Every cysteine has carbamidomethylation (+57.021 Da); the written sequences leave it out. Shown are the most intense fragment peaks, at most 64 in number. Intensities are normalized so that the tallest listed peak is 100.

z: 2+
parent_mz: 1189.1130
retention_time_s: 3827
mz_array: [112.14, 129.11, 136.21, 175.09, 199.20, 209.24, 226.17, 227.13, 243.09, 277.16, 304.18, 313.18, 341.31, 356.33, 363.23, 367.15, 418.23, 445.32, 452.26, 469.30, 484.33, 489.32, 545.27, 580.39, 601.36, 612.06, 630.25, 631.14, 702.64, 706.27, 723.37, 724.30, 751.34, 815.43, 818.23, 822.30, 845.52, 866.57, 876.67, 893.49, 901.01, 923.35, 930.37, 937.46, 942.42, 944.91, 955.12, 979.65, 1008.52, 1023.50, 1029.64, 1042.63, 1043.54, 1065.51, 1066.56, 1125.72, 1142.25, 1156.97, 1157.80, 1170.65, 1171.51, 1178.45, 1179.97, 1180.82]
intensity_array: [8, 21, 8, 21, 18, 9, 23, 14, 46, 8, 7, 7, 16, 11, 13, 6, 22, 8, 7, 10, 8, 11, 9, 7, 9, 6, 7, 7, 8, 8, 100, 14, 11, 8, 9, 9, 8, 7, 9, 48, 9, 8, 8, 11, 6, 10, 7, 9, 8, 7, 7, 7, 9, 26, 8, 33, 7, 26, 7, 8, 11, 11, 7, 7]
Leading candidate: ILNKPMNM(+15.99)QLLGDAVPHAGGER
P(correct): 55%
Alternative assignments: ILNKPM(+15.99)NMQLLGDAVPHAGGER (confidence 45%)
Neutral mass: 2376.211 Da
Peak labels for the first candidate: 175.09: y1+ | 199.20: a2+ | 209.24: b2-H2O+ | 304.18: y2+ | 313.18: a3+ | 341.31: b3+ | 418.23: y4+ | 452.26: b4-NH3+ | 469.30: b4+ | 489.32: y5+ | 706.27: y7-NH3+ | 723.37: y7+ | 724.30: y7+ isotope | 822.30: y8+ | 876.67: b16++ | 893.49: y9+ | 930.37: a8+ | 955.12: y18++ | 1008.52: y10+ | 1065.51: y11+ | 1066.56: y11+ isotope | 1178.45: y12+

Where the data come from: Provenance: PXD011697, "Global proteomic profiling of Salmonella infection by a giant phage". Organism: Salmonella phage SPN3US. Recorded for this sample: material: cells; medium: M9CA medium with glucose. Cleavage enzyme: trypsin. Measured on Orbitrap Fusion Lumos. Expect fragment mass errors of up to 0.5 m/z.